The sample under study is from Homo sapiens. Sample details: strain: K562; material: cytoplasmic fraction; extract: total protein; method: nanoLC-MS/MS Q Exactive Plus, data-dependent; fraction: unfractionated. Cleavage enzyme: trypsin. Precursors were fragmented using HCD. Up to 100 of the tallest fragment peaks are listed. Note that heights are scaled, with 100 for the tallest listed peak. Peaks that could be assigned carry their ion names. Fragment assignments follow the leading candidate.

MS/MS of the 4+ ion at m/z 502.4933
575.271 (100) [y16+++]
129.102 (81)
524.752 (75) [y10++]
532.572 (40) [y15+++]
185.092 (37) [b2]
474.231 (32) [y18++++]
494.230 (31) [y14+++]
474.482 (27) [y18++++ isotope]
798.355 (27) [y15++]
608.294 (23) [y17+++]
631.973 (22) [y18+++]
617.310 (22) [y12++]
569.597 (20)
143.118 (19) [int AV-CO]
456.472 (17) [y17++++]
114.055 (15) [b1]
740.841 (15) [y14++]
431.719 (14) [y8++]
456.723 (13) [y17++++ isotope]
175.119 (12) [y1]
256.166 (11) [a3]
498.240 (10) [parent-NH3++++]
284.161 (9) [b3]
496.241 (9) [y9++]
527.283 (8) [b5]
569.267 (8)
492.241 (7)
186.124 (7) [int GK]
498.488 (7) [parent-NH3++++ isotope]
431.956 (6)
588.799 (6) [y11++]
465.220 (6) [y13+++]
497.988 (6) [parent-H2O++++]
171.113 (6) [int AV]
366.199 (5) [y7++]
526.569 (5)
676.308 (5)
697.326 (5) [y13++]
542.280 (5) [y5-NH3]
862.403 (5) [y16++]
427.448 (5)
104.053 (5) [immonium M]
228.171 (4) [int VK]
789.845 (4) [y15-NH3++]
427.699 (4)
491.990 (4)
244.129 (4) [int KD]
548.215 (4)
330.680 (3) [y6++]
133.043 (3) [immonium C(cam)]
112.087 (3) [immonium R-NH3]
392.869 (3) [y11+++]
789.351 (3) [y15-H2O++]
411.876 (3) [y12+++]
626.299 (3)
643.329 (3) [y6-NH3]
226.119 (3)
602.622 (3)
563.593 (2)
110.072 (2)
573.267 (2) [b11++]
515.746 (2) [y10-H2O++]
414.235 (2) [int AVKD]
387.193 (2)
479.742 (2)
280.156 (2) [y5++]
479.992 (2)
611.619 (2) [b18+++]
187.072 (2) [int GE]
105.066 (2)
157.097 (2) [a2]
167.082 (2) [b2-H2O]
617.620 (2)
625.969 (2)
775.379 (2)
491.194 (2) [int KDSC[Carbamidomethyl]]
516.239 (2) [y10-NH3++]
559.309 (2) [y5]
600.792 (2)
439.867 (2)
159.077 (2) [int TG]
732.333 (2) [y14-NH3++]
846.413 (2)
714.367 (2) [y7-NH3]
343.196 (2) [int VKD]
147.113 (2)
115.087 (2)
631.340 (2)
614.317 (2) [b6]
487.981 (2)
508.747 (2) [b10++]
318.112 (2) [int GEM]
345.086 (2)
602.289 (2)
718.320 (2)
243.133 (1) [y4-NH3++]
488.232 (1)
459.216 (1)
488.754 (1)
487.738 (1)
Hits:
  [Acetyl]-AAVKDSC[Carbamidomethyl]GKGEMATGNGRR - near certain
Chemical formula: C78H135N29O29S2
Bond coverage: 15 of 18
Protein match: Prefoldin subunit 3 (VBP1, P61758)
Measured neutral mass: 2005.944 Da
Order not shown by the fragments: G15-R18